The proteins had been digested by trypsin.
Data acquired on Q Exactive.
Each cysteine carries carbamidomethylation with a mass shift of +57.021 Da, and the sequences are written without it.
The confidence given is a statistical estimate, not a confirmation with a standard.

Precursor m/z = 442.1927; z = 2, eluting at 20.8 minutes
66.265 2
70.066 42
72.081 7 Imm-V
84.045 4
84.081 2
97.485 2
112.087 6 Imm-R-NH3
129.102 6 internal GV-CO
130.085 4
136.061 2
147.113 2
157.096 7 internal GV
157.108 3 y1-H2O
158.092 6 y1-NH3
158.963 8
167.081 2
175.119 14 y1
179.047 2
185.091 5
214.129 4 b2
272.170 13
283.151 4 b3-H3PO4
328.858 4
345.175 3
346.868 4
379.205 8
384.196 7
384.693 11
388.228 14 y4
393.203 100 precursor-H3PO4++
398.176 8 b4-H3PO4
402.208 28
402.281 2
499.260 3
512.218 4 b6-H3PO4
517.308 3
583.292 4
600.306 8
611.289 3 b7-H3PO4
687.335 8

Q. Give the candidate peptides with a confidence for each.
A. RGS(ph)DGGVR
Confidence: 99%